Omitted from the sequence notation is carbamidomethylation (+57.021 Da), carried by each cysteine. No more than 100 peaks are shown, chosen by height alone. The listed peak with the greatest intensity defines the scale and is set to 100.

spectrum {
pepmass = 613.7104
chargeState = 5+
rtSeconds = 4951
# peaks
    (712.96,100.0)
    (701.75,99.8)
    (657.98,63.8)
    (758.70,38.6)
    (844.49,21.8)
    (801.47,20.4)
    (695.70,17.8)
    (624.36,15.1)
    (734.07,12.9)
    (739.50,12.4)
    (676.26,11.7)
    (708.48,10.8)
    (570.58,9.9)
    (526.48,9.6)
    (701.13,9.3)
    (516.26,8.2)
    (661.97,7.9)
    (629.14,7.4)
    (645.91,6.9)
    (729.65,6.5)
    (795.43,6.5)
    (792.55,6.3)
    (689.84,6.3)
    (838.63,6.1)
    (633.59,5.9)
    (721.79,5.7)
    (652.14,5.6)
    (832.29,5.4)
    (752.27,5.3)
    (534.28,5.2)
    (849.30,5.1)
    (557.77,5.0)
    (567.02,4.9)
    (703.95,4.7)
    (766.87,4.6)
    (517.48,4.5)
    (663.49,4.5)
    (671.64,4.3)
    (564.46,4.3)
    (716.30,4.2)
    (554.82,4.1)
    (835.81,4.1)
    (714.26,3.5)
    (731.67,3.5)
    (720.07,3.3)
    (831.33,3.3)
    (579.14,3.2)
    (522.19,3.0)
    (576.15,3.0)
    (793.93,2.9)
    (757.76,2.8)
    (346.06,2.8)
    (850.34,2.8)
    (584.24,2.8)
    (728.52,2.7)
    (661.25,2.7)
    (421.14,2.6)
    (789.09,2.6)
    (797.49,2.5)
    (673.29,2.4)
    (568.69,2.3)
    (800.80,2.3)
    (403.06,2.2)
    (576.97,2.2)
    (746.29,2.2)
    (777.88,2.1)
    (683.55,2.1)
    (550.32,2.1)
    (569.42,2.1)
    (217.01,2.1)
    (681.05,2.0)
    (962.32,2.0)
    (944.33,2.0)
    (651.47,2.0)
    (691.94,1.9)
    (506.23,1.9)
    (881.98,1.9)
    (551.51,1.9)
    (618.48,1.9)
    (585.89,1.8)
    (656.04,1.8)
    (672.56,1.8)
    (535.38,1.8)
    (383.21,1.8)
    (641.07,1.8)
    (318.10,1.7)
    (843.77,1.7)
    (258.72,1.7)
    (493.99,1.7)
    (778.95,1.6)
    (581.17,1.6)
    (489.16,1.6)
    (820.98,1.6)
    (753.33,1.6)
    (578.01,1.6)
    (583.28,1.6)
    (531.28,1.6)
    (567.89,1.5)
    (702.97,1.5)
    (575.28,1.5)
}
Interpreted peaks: 516.26 -> y5+, 624.36 -> y18+++, 657.98 -> y19+++ +T, 701.75 -> y20+++ +M, 801.47 -> y23+++ +EGL, 217.01 -> b2+ +DT, 421.14 -> b4+ +FG, 534.28 -> b5+ +I, 849.30 -> b8+ +EEG, 962.32 -> b9+ +L, 695.70 -> y20-H2O+++ or y20-NH3+++, 535.38 -> b5+ isotope, 850.34 -> b8+ isotope
Peptide call: DTFGIEEGLMTTVHATTATQKTVDGPSKK as its M+1 isotope - 0.80; else DTFGIEEGLMTTVHATTATQ(deam)KTVDGPSKK - 0.05
The 1 Da shift has two readings: isotope or deamidation.
Neutral mass: 3063.516 Da (M+1 peak)

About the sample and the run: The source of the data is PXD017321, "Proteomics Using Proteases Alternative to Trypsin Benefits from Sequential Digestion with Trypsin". Source species: Schizosaccharomyces pombe OY26. Sample conditions: strain: oy26; material: whole cell lysate; extract: in-gel digest with AspN. Proteolysis was carried out with Asp-N. Spectra were recorded on LTQ Orbitrap Elite using CID fragmentation. Low-resolution MS/MS; allow 0.5 m/z on fragment masses.